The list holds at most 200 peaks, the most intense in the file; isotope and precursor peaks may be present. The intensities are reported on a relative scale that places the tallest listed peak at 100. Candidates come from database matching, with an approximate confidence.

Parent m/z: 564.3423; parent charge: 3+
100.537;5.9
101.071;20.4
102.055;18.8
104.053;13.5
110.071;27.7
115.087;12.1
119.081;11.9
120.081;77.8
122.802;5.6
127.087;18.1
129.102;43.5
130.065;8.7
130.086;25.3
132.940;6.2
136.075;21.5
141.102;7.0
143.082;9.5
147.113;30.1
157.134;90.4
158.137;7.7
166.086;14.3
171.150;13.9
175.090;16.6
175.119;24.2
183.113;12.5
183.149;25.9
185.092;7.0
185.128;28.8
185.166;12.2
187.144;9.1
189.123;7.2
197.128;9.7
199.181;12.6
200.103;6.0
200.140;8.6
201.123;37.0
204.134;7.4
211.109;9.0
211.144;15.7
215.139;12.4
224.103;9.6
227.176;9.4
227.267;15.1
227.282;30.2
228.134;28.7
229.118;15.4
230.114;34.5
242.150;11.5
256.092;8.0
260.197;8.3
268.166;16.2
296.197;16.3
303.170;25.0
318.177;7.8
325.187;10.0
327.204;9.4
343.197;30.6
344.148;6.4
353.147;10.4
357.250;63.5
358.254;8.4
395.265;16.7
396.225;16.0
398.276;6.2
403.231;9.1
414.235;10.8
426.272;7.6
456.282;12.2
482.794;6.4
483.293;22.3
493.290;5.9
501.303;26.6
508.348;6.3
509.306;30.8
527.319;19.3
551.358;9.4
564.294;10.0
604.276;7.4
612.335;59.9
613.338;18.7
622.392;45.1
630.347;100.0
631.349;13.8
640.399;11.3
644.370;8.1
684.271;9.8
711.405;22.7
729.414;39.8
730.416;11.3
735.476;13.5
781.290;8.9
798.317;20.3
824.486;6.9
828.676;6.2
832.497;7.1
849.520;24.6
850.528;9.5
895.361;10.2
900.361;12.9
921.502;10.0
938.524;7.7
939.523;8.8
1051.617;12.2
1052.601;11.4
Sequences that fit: none found

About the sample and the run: Peptides were produced with trypsin as the protease. MS/MS fragmentation: HCD.